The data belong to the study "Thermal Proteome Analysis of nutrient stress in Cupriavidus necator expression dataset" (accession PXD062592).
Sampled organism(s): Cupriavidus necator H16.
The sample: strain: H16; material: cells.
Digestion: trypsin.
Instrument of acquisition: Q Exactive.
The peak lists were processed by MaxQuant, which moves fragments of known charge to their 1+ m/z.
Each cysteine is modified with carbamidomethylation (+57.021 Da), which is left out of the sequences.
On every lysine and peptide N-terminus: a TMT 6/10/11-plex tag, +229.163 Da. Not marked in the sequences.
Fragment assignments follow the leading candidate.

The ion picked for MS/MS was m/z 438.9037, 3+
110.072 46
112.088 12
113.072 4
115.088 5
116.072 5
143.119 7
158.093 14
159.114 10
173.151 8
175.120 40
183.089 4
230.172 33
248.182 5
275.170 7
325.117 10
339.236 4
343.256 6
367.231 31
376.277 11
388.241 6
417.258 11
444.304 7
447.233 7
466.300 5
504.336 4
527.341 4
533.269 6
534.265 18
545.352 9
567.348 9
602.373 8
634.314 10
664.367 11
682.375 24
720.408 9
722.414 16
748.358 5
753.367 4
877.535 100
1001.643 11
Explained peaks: [(175.120, "y1 +R"), (447.233, "y4 +NAS"), (534.265, "y5 +S"), (748.358, "y7 +DV"), (367.231, "b1 +H"), (466.300, "b2 +V"), (567.348, "b3 +T"), (682.375, "b4 +D"), (158.093, "y1-NH3"), (275.170, "b3-H2O++"), (664.367, "b4-H2O"), (339.236, "a1"), (110.072, "immonium H"), (112.088, "immonium R-NH3"), (230.172, "tag ion")]
Shortlist:
1) HVTDVSNASR (confidence 0.99)
Modifications: only the fixed ones | Molecular formula: C51[13C]4H92N17[15N]O19 | Theoretical neutral mass: 1313.6891 Da | Matched intensity: 49% | Bond coverage: 7 of 9 | Source protein: Glycerol kinase (glpK, Q0K8S6) | Location: 196-205